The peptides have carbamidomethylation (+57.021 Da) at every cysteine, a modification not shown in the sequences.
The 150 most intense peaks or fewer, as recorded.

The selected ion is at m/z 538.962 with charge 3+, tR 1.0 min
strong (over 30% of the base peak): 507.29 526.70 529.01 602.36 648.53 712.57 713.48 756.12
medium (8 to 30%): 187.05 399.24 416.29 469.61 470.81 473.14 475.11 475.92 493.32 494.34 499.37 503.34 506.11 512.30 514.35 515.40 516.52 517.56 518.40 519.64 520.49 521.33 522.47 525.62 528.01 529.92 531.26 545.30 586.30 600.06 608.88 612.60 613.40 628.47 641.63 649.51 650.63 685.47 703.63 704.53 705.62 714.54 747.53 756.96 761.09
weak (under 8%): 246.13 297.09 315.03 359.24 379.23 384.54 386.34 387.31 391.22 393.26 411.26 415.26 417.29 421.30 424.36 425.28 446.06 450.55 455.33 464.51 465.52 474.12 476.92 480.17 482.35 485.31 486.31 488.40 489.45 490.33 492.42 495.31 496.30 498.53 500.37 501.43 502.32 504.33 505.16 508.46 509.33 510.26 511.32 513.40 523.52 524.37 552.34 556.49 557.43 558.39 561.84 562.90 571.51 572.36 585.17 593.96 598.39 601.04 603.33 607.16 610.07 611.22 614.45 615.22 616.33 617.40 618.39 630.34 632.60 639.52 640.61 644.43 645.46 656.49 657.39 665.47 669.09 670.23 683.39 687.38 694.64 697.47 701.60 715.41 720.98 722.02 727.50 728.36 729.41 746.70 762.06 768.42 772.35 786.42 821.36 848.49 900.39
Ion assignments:
246.13 y2 +AR
359.24 y3 +I
416.29 y4 +G
545.30 y5 +E
602.36 y6 +G
772.35 y8 +GI
494.34 y10++ +SQ
608.88 y13++ +TGA
399.24 b4
628.47 b7 +TGA
507.29 b11++
685.47 b15++
526.70 b12-H2O++
417.29 y4 iso1
603.33 y6 iso1
Peptide: TALITGASQGIGEGIAR
Confidence in the match: very high
PTMs: none
Formula: C68H119N21O24
Calculated mass: 1613.8737 Da
Explained intensity: 16%
Bond coverage: 8 of 16
Observed mass: 1613.864 Da
Order taken from the database: T1-I4, T5-A7, S8-Q9, G10-I11, A16-R17

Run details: Cleavage enzyme: trypsin. Data were collected on LTQ Orbitrap Velos. Fragment tolerance: 0.5 m/z.